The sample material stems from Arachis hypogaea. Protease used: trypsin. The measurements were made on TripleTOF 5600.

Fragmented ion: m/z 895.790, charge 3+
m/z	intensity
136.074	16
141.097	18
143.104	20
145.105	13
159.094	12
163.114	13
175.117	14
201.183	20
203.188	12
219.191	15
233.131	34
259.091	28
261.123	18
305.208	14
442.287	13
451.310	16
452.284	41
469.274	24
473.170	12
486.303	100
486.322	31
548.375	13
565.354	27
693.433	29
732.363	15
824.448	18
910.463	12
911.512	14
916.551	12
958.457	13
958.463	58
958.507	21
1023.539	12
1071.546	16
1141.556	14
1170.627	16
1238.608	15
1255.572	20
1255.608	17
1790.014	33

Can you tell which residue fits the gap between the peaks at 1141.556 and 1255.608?
Gap 114.052: asparagine (N), residue mass 114.043.

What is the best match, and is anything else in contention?
(itraq8)-FLQM(ox)ADDNPYVIPEMDPTLR, almost certain, 99%

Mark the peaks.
{"486.30": "y4", "958.46": "y8", "452.28": "b1", "233.13": "internal PY-CO", "693.43": "b3", "469.27": "y4-NH3", "261.12": "internal PY", "1255.61": "b8", "1170.63": "y10", "1071.55": "y9", "136.07": "imm Y", "732.36": "y6", "911.51": "b5", "1141.56": "b7", "175.12": "y1", "473.17": "internal PEMD"}

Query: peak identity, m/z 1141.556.
At m/z 1141.556 the ion is b7, which denotes the first 7 residues (FLQMADD), charge 1+.